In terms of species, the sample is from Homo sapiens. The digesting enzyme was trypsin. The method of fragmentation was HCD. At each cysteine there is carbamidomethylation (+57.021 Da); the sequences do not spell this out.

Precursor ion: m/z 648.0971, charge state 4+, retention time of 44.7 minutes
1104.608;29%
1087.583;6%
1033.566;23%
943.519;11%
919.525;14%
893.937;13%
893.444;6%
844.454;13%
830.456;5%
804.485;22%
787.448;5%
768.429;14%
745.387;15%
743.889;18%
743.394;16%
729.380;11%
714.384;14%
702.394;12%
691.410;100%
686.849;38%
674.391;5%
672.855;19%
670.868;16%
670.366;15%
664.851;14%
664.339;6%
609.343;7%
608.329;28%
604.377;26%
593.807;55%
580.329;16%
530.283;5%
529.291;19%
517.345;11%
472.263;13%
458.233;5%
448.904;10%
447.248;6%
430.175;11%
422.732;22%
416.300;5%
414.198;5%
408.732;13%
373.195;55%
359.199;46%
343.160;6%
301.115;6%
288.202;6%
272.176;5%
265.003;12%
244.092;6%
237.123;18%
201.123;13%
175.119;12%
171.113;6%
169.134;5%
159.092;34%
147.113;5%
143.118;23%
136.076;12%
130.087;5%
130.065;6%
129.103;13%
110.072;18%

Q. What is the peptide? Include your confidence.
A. HRSNIHVVNEWIANDISSTKIR
Posterior probability: 99%

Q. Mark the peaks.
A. 175.119 [y1], 288.202 [y2], 416.300 [y3], 517.345 [y4], 604.377 [y5], 691.410 [y6], 804.485 [y7], 919.525 [y8], 1033.566 [y9], 1104.608 [y10], 609.343 [y11^2+], 702.394 [y12^2+], 608.329 [b5], 745.387 [b6], 373.195 [b6^2+], 844.454 [b7], 422.732 [b7^2+], 943.519 [b8], 472.263 [b8^2+], 529.291 [b9^2+], 593.807 [b10^2+], 686.849 [b11^2+], 458.233 [b11^3+], 743.394 [b12^2+], 893.444 [b15^2+], 674.391 [y6-NH3], 1087.583 [y10-NH3], 580.329 [a5], 201.123 [int(IS)], 244.092 [int(NE)], 301.115 [int(AND)], 343.160 [int(VNE)], 414.198 [int(IAND)], 430.175 [int(NEW)], 110.072 [immonium H], 159.092 [immonium W]

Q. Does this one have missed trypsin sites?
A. 2, C-terminal to R2 and K20.

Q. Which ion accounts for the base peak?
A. m/z 691.410 represents y6, namely the last 6 residues (SSTKIR), charge 1+.

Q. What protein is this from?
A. Nicotinamide/nicotinic acid mononucleotide adenylyltransferase 1 (NMNAT1, Q9HAN9), residues 206 to 227.